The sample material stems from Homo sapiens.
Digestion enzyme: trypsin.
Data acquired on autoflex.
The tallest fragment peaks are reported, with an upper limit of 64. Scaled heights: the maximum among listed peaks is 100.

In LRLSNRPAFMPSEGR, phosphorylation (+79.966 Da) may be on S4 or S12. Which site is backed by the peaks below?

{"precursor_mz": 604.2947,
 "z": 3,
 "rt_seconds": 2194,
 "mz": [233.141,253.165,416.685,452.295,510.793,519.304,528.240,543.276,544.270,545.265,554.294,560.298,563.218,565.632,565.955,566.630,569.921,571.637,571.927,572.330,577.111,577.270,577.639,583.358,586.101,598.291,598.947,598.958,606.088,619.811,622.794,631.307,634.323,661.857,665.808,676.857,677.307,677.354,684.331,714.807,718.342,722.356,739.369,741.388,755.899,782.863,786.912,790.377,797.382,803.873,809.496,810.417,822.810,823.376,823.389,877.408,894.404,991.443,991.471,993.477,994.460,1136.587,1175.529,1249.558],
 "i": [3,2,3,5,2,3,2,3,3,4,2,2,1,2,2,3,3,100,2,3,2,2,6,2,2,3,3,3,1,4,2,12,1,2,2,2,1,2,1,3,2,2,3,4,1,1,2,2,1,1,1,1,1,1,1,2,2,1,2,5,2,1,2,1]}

LRLS(ph)NRPAFMPSEGR, modified at S4. Ion evidence (y5 at 545.265, y11(2+) at 631.307 and y9 at 991.471) fits S4, not S12.

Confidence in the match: high
Marked peaks: 253.165 (b2-NH3), 452.295 (b4-H3PO4), 519.304 (b9-H3PO4(2+)), 528.240 (y5-NH3), 545.265 (y5), 571.637 (p-H3PO4(3+)), 598.291 (p-H2O(3+)), 622.794 (y11-NH3(2+)), 631.307 (y11(2+)), 665.808 (y12-H3PO4(2+)), 676.857 (b12-H3PO4(2+)), 677.354 (b12-H3PO4(2+) isotope), 714.807 (y12(2+)), 722.356 (y13-H3PO4(2+)), 741.388 (b13-H3PO4(2+)), 790.377 (b13(2+)), 823.376 (y7), 894.404 (y8), 991.471 (y9)